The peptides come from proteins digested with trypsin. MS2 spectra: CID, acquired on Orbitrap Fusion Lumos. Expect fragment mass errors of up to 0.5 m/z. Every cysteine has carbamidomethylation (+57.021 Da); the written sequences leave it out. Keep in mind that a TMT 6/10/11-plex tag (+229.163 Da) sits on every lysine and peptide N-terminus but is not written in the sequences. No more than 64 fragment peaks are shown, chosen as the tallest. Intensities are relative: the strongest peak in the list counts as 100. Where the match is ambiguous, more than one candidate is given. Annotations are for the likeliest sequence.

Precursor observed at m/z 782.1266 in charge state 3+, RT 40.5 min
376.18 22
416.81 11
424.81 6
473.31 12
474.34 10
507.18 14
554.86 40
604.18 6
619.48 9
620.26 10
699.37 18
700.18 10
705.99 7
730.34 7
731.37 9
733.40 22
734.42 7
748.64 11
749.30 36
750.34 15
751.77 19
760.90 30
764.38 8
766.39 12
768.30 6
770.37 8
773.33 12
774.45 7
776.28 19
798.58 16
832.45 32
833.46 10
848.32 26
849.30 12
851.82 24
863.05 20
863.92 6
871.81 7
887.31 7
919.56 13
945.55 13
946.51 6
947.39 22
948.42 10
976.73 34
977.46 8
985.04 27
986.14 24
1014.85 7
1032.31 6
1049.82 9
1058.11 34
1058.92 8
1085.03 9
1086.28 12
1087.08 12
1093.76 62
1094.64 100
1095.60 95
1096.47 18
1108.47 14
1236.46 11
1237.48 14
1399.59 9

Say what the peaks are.
749.30 -> b4+, 976.73 -> y12++, 832.45 -> y3+, 985.04 -> b12++, 848.32 -> b5+, 733.40 -> y2+, 376.18 -> y1+, 947.39 -> b6+, 863.05 -> y10++, 776.28 -> parent-H2O+++, 699.37 -> y7++, 798.58 -> y9++, 750.34 -> b4+ isotope, 1108.47 -> y5+, 507.18 -> b2+, 945.55 -> y4+, 919.56 -> y11++, 473.31 -> y4++, 849.30 -> b5+ isotope, 416.81 -> y3++, 1236.46 -> b8+, 833.46 -> y3+ isotope, 948.42 -> b6+ isotope, 620.26 -> b3+, 619.48 -> y6++, 1399.59 -> b9+, 734.42 -> y2+ isotope, 946.51 -> y4+ isotope, 424.81 -> b5++

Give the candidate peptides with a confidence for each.
YNIEVVCEYIVKK (very high)

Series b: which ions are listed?
b2, b3, b4, b5, b6, b8, b9 and b12.

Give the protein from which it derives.
Eukaryotic translation initiation factor 2 subunit 3B (EIF2S3B, Q2VIR3), residues 230 to 242; number of other genes with the same peptide: 1.